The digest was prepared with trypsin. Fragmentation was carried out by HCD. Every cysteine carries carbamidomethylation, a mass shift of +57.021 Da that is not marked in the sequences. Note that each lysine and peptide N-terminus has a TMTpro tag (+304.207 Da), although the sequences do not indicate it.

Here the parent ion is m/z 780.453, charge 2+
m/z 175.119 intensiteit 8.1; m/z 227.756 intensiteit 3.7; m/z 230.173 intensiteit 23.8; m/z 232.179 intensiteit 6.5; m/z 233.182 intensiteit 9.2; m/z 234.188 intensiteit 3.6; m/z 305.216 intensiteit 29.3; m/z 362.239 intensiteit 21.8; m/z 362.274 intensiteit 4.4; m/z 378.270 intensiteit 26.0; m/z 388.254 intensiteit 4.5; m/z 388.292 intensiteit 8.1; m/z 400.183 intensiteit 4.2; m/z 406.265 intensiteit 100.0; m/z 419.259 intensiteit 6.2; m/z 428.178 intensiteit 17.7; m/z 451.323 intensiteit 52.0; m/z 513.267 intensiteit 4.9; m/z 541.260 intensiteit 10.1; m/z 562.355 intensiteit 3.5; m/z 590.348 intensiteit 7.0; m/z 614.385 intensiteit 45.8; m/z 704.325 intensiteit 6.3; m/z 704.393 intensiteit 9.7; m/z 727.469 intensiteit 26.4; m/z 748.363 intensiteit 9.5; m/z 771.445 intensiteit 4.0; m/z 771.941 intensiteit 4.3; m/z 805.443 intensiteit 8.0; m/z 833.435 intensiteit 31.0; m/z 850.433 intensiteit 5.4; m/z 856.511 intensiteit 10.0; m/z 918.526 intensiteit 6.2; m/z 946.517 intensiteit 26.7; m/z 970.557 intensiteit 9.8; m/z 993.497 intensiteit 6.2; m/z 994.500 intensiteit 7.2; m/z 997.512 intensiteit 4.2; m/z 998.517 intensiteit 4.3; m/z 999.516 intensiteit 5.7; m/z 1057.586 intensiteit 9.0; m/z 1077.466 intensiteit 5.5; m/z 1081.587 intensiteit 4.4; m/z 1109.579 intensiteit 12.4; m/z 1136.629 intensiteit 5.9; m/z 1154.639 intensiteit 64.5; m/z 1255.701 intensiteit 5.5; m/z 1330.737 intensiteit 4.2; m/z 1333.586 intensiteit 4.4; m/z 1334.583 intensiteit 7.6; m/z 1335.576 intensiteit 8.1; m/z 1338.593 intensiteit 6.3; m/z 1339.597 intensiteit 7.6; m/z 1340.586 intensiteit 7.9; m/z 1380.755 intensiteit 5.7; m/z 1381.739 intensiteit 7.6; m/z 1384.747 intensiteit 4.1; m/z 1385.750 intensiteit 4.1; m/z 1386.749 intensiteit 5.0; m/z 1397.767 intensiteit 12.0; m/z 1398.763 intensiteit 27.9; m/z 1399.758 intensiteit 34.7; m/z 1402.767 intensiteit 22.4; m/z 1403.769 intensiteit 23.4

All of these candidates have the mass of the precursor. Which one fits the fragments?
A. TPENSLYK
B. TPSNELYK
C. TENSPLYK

TPSNELYK, candidate B. Match counts for b and y ions: 9 for A, 13 for B and 8 for C.

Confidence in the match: 0.99
What each peak is: 305.216 -> tag ion, 378.270 -> a_1, 406.265 -> b_1, 428.178 -> internal PSNE, 451.323 -> y_1, 541.260 -> internal PSNEL, 562.355 -> a_3, 590.348 -> b_3, 614.385 -> y_2, 704.325 -> internal PSNELY, 704.393 -> b_4, 727.469 -> y_3, 771.445 -> parent-H2O²⁺, 771.941 -> parent-NH3²⁺, 805.443 -> a_5, 833.435 -> b_5, 856.511 -> y_4, 918.526 -> a_6, 946.517 -> b_6, 970.557 -> y_5, 1057.586 -> y_6, 1081.587 -> a_7, 1109.579 -> b_7, 1136.629 -> y_7-H2O, 1154.639 -> y_7